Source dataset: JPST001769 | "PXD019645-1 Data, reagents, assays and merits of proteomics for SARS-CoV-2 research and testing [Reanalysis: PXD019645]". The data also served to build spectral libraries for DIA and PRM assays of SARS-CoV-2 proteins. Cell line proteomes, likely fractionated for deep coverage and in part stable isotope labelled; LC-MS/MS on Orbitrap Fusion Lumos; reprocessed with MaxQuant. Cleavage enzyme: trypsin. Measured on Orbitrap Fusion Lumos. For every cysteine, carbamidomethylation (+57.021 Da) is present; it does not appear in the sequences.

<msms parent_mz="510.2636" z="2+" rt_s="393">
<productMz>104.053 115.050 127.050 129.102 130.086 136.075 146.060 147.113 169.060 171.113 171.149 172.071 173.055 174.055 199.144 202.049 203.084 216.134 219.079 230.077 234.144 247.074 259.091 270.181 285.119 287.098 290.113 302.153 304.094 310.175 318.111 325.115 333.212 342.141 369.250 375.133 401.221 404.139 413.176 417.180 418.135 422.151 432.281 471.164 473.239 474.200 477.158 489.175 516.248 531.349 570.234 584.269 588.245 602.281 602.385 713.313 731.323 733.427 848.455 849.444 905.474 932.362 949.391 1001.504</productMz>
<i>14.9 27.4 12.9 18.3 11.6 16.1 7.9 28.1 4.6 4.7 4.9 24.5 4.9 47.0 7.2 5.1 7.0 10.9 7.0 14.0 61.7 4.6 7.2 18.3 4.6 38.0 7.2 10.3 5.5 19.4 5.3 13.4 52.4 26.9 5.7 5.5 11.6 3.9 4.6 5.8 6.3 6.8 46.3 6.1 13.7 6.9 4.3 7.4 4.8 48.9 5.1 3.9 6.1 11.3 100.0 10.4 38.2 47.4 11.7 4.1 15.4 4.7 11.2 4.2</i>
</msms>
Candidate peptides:
* GGGDMAVVVSK, confident, 99%
Molecular formula: C42H74N12O15S
Calculated monoisotopic mass: 1018.5117 Da
Mass error: +0.9 ppm
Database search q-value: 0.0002
Observed mass: 1018.513 Da
Fragment assignments:
y1	147.113
y2	234.144
y3	333.212
y4	432.281
y5	531.349
y6	602.385
y7	733.427
y8	848.455
y9	905.474
b2	115.050
b3	172.071
b4	287.098
b5	418.135
b6	489.175
b7	588.245
y1-H2O	129.102
y1-NH3	130.086
y2-H2O	216.134
y10-NH3^2	473.239
b6-H2O	471.164
b7-H2O	570.234
internal AV	171.113
internal VV-CO	171.149
internal GD	173.055
internal VV	199.144
internal MA	203.084
internal DM-CO	219.079
internal GGD	230.077
internal DM	247.074
internal AVV	270.181
internal MAV	302.153
internal GDM	304.094
internal DMA	318.111
internal AVVV	369.250
internal GDMA	375.133
internal MAVV	401.221
internal DMAV	417.180
imm(M)	104.053